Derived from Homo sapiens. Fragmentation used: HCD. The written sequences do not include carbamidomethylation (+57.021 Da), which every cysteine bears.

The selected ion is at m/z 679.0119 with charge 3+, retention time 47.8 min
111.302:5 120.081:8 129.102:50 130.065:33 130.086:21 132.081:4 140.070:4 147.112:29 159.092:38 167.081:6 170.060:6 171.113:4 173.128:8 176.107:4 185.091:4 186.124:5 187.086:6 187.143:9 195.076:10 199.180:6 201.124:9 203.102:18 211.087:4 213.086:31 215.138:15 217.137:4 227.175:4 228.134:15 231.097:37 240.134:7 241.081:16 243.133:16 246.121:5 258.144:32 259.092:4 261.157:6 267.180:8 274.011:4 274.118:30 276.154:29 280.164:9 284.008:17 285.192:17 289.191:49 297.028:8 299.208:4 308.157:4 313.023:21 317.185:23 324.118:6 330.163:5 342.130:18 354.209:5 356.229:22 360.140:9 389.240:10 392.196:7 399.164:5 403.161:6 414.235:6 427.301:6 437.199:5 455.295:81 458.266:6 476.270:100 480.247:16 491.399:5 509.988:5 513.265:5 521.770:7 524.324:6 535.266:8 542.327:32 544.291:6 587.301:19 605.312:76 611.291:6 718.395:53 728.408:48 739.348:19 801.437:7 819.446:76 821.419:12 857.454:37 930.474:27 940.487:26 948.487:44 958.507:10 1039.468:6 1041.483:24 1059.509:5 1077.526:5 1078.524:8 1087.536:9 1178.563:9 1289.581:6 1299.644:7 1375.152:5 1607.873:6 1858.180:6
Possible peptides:
1. KGVAVSWETEETLESLEK (99%)
Modifications: none
Elemental formula: C89H143N21O33
Cleavages seen: 16 of 17
Protein match: Protein FAM170A (FAM170A, A1A519)
Protein positions: 137-154
Residues whose order the peaks leave open: K1-G2
Identified fragments: {"y4": 476.270, "b5": 455.295, "y7": 819.446, "y5": 605.312, "y6": 718.395, "y1-H2O": 129.102, "b7": 728.408, "y8": 948.487, "imm W": 159.092, "b8": 857.454, "int(ET)": 231.097, "b6": 542.327, "y2-H2O": 258.144, "int(ET-H2O)": 213.086, "int(SW)": 274.118, "y2": 276.154, "y1": 147.112, "y8-H2O": 930.474, "b9-H2O": 940.487, "b4": 356.229, "y1-NH3": 130.086, "y5-H2O": 587.301, "int(ETE-H2O)": 342.130, "int(ET-CO)": 203.102, "b3": 285.192, "int(LE)": 243.133, "int(EE-H2O)": 241.081, "int(TL)": 215.138, "int(GVA)": 228.134, "y3": 389.240, "b9": 958.507, "y10": 1178.563, "int(ETE)": 360.140, "int(TL-CO)": 187.143, "b10": 1087.536, "int(SL)": 201.124, "b10-H2O²⁺": 535.266, "int(SL-CO)": 173.128, "b3-H2O": 267.180, "y7-H2O": 801.437, "a5": 427.301, "y4-H2O": 458.266, "b6-H2O": 524.324, "int(SWE)": 403.161, "y9-H2O": 1059.509, "y9": 1077.526, "b2": 186.124, "int(SW-CO)": 246.121, "int(LES)": 330.163, "int(EE)": 259.092, "int(VA)": 171.113}